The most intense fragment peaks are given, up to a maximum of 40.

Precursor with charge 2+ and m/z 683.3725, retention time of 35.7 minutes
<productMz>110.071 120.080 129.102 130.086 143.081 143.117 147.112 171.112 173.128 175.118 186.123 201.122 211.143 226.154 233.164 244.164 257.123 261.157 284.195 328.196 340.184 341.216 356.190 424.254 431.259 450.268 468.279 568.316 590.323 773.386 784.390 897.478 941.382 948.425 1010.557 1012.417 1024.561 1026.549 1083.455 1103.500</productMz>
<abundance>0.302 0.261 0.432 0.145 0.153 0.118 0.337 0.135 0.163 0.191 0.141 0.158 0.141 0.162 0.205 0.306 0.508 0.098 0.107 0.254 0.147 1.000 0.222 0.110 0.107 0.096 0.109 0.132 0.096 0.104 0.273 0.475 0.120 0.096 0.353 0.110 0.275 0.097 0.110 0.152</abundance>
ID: AANVLLSEHGQVK
Est. probability: 90%
Alternatives: none in contention
Mods: none; Monoisotopic mass: 1364.7412 Da; Precursor mass error: -7.9 ppm; Observed mass: 1364.730 Da; Order taken from the database: S7-E8, G10-V12
Marked peaks: 110.071 is imm. H; 129.102 is y1-H2O; 130.086 is y1-NH3; 143.081 is b2; 147.112 is y1; 257.123 is b3; 328.196 is a4; 356.190 is b4; 431.259 is y4; 568.316 is y5; 784.390 is y7; 897.478 is y8; 1010.557 is y9
Probable co-eluting peptide: GILAADESTGSM[+15.9949]AK, charge 2, m/z 683.83; its peaks: 171.112 is b2; 284.195 is b3; 941.382 is y9; 1012.417 is y10; 1083.455 is y11

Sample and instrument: The sample was sourced from Sparus aurata. Experimental condition: material: skin mucus; treatment: hypoxia. The protease used was trypsin. The mass spectrometer used for acquisition was Q Exactive.